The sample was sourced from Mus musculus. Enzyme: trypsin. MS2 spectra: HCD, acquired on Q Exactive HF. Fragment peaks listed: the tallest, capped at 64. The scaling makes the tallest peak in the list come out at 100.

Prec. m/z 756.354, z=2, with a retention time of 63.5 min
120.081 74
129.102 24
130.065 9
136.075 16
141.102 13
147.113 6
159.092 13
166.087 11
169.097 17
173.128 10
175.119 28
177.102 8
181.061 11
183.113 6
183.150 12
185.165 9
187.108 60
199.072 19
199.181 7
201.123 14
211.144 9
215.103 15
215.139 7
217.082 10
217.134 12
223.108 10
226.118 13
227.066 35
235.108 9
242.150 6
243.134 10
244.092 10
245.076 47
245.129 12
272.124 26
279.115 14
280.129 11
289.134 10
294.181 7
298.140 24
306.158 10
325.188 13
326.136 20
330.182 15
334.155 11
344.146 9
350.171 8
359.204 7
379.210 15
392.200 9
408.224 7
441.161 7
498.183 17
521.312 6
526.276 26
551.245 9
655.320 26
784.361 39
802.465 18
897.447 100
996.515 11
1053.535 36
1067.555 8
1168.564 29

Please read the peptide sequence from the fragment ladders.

Precursor: m/z 756.354; charge: 2+; neutral mass: 1510.693 Da.

y-ion series, C-terminus onward, starting at 19.018 (water plus a proton):
y1 175.119: +156.101 = R
y3 379.210: +204.091 = a gap, perhaps F + G
y4 526.276: +147.066 = F
y5 655.320: +129.044 = E
y6 784.361: +129.041 = E
y7 897.447: +113.086 = L/I
y8 996.515: +99.068 = V
y9 1053.535: +57.020 = G
y10 1168.564: +115.029 = D
From the final y ion to the full peptide (MH+): 343.14 = a gap, not read here

Reading the b ions from the N-terminus, with a proton (1.007) as the start:
b2 245.076: +244.069 = a gap, perhaps D + E, or M(+15.99) + P
b3 344.146: +99.070 = V

These singly charged ions give only part of the sequence: [gap 244.069]VDGVLEEF[gap 204.091]R. L stands for leucine or isoleucine, which have the same mass.

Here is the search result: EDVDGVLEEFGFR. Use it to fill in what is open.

ED accounts for the 244.069 gap (calc. 244.070).
GF accounts for the 204.091 gap (calc. 204.090).
The peptide's calculated mass is 1510.694 Da.

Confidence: secure, 99%
Peak identities: 175.119 = y1 +R | 379.210 = y3 +GF | 526.276 = y4 +F | 655.320 = y5 +E | 784.361 = y6 +E | 897.447 = y7 +L | 996.515 = y8 +V | 1053.535 = y9 +G | 1168.564 = y10 +D | 245.076 = b2 +ED | 344.146 = b3 +V | 227.066 = b2-H2O | 326.136 = b3-H2O | 441.161 = b4-H2O | 498.183 = b5-H2O | 217.082 = a2 | 187.108 = internal-DV-CO | 215.103 = internal-DV | 215.139 = internal-LE-CO | 243.134 = internal-LE | 272.124 = internal-VDG | 120.081 = F immonium